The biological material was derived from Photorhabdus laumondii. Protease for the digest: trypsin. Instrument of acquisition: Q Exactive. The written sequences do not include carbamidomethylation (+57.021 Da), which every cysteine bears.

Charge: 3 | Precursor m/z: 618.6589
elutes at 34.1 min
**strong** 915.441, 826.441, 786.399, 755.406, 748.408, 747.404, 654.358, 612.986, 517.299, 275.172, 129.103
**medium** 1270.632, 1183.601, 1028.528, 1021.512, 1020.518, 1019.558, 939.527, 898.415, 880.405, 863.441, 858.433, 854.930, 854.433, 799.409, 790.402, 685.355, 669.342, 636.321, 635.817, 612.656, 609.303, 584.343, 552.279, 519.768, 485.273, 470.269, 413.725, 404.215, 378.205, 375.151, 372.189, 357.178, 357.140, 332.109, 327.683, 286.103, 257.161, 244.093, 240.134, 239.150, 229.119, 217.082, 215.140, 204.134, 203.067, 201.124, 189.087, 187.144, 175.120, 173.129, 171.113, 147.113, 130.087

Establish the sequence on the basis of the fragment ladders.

With a charge of 3+, the precursor at m/z 618.6589 amounts to 1852.955 Da as a neutral molecule.

The y ions, taken from the C-terminus, build up from water plus a proton (19.018):
y1 147.113: +128.095 = K
y2 204.134: +57.021 = G
y3 275.172: +71.038 = A
y4 404.215: +129.043 = E
y5 517.299: +113.084 = L/I
y6 654.358: +137.059 = H
y7 755.406: +101.048 = T
y8 826.441: +71.035 = A
y9 939.527: +113.086 = L/I
y11 1183.601: +244.074 = perhaps D + E, or M(+15.99) + P (order unknown)
y12 1270.632: +87.031 = S
Going from the last y ion to the whole peptide (MH+): 583.33 = an unread stretch

b ladder, read from the N-terminal end, beginning with a proton (1.007):
b2 257.161: +256.154 = perhaps K + Q (order unknown)
b3 372.189: +115.028 = D
b4 485.273: +113.084 = L/I
b5 584.343: +99.070 = V
b7 786.399: +202.056 = perhaps D + S (order unknown)
b8 915.441: +129.042 = E
b9 1028.528: +113.087 = L/I

Across the two ladders, b 786.399 to the complement of y 1183.601: 115.03 = D

Combined: [gap 256.154]DLVSDELATHLEAGK. These steps give only the mass of each gap. Read L as L or I.

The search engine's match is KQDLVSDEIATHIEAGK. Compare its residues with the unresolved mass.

The gap of 256.154 is KQ, calculated 256.154.
Calculated mass 1852.953 Da; observed 1852.955 Da.

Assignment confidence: firm, 99%
Peaks accounted for: y1 at 147.113; y2 at 204.134; y3 at 275.172; y4 at 404.215; y5 at 517.299; y6 at 654.358; y6++ at 327.683; y7 at 755.406; y7++ at 378.205; y8 at 826.441; y8++ at 413.725; y9 at 939.527; y9++ at 470.269; y11 at 1183.601; y12 at 1270.632; y12++ at 635.817; y13++ at 685.355; y15++ at 799.409; y16++ at 863.441; b2 at 257.161; b3 at 372.189; b4 at 485.273; b5 at 584.343; b7 at 786.399; b8 at 915.441; b9 at 1028.528; b12++ at 669.342; b14++ at 790.402; b16++ at 854.433; y1-H2O at 129.103; y1-NH3 at 130.087; y16-NH3++ at 854.930; b2-H2O at 239.150; b2-NH3 at 240.134; b8-NH3 at 898.415; prec-H2O+++ at 612.656; prec-NH3+++ at 612.986; internal-DL-CO at 201.124; internal-SD at 203.067; internal-DL at 229.119; internal-QD at 244.093; internal-SDE at 332.109; internal-QDL at 357.178; y12++ isotope at 636.321